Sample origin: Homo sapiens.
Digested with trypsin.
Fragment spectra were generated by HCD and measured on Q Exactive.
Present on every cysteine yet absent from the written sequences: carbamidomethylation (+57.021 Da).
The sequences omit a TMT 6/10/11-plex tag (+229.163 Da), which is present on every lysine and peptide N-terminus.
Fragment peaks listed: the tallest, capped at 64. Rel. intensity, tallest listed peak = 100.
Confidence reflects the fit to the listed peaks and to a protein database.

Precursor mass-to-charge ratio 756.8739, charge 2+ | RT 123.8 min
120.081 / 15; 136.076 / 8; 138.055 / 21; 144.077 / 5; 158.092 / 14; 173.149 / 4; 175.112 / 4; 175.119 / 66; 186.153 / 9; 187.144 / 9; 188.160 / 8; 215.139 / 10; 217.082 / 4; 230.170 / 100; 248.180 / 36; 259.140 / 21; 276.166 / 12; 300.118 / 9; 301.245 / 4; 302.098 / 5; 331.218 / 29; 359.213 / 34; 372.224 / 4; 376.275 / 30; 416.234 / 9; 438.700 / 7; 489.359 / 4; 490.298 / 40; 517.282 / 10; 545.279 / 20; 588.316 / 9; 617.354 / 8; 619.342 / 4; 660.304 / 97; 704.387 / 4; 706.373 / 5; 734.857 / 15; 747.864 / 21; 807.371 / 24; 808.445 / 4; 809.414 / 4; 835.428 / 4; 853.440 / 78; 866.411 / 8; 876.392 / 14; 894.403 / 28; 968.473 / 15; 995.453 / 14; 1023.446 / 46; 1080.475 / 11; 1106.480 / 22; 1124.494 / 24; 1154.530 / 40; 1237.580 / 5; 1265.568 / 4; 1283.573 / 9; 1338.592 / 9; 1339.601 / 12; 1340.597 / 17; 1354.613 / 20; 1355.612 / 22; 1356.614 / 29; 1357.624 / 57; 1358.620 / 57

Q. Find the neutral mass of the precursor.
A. 1511.733 Da, i.e. (m/z − 1.00728) × 2.

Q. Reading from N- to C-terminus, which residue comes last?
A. Arginine [R].

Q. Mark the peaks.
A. 175.119 is y1, 276.166 is y2, 490.298 is y4, 619.342 is y5, 706.373 is y6, 853.440 is y7, 968.473 is y8, 1154.530 is y10, 359.213 is b1, 416.234 is b2, 545.279 is b3, 660.304 is b4, 807.371 is b5, 894.403 is b6, 1023.446 is b7, 1124.494 is b8, 1237.580 is b9, 158.092 is y1-NH3, 259.140 is y2-NH3, 372.224 is y3-NH3, 835.428 is y7-H2O, 1080.475 is y9-NH3, 876.392 is b6-H2O, 1106.480 is b8-H2O, 331.218 is a1, 517.282 is a3, 866.411 is a6, 995.453 is a7, 747.864 is p-H2O^2+, 187.144 is int. TL-CO, 215.139 is int. TL, 217.082 is int. SE, 302.098 is int. GED, 120.081 is F immonium, 230.170 is whole tag

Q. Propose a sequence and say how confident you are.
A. EGEDFSETLTR 99%

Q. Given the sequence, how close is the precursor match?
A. Calculated m/z 756.8726 implies an error of +1.7 ppm.

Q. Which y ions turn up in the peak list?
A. y1, y2, y4, y5, y6, y7, y8 and y10.

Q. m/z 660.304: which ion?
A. Ion b4 is the peak at m/z 660.304: the first 4 residues (EGED), charge 1+.

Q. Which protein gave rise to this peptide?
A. Endoplasmic reticulum chaperone BiP (HSPA5, P11021), residues 314 to 324.